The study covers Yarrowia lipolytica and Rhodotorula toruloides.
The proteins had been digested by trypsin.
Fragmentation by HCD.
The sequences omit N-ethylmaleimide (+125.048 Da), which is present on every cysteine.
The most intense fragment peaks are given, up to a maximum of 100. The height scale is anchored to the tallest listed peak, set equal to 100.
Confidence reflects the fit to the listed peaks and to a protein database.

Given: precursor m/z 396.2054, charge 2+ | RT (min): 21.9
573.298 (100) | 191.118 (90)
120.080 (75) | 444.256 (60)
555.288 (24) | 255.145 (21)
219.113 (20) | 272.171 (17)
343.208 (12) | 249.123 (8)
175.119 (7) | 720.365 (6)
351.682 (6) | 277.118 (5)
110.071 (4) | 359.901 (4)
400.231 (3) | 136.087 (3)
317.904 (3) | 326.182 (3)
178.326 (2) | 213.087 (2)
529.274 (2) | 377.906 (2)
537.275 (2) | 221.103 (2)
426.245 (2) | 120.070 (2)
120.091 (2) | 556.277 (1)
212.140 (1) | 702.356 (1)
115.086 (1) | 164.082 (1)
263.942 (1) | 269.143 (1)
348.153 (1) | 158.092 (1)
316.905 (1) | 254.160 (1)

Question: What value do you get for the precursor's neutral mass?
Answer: 790.396 Da, calculated as (m/z − 1.00728) × 2.

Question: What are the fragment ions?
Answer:
120.08 immonium F
158.09 y1-NH3
175.12 y1
191.12 a2
219.11 b2
249.12 int. FE-CO
254.16 y2-H2O
255.15 y2-NH3
272.17 y2
277.12 int. FE
326.18 y3-NH3
343.21 y3
348.15 b3
351.68 y6-H2O^2
426.25 y4-H2O
444.26 y4
555.29 y5-H2O
556.28 y5-NH3
573.30 y5
702.36 y6-H2O
720.37 y6

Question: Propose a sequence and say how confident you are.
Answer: AFETAPR
Chance of being right: 99%

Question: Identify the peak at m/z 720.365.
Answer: m/z 720.365 is y6: the last 6 residues (FETAPR), charge 1+.